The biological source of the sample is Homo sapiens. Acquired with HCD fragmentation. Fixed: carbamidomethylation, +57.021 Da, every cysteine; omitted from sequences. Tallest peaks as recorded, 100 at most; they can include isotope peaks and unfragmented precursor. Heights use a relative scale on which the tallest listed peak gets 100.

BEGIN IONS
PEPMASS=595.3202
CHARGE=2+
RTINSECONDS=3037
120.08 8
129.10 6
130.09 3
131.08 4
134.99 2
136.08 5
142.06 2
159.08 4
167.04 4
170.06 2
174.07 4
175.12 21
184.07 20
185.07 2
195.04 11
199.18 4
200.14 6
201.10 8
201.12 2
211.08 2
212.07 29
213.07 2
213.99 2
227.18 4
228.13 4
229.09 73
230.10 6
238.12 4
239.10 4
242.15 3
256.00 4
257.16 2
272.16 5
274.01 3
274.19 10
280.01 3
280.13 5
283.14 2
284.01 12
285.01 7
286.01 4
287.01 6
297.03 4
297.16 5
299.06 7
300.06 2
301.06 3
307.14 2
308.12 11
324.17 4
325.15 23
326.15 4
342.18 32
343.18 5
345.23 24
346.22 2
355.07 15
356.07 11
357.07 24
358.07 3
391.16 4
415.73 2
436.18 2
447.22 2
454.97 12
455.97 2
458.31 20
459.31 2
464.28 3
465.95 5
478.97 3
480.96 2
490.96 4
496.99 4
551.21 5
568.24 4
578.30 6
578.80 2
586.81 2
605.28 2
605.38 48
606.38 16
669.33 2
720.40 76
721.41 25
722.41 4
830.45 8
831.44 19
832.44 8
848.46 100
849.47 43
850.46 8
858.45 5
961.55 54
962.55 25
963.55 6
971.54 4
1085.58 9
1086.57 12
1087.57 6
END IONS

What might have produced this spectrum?
NNLQDFLAVR
Confidence: 0.99

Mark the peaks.
175.12,y1+
274.19,y2+
345.23,y3+
458.31,y4+
605.38,y5+
720.40,y6+
848.46,y7+
961.55,y8+
229.09,b2+
342.18,b3+
257.16,y2-NH3+
830.45,y7-H2O+
831.44,y7-NH3+
415.73,y7-H2O++
211.08,b2-H2O+
212.07,b2-NH3+
324.17,b3-H2O+
325.15,b3-NH3+
568.24,b5-NH3+
201.10,a2+
586.81,parent-NH3++
200.14,internal NL-CO
228.13,internal NL
242.15,internal LQ
391.16,internal QDF
447.22,internal DFLA
120.08,immonium F
213.07,b2-NH3+ iso1
230.10,b2+ iso1
326.15,b3-NH3+ iso1
343.18,b3+ iso1
459.31,y4+ iso1
606.38,y5+ iso1
721.41,y6+ iso1
722.41,y6+ iso2
832.44,y7-NH3+ iso1
849.47,y7+ iso1
850.46,y7+ iso2
962.55,y8+ iso1
963.55,y8+ iso2

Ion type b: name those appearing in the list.
b2 and b3.

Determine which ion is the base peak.
The identity of the m/z 848.46 peak is y7+: the last 7 residues (QDFLAVR), charge 1+.

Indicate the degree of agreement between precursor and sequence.
Calculated m/z: 595.3198; error: +0.6 ppm.

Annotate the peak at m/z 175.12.
m/z 175.12 is assigned as y1+, that is, the last residue (R), charge 1+.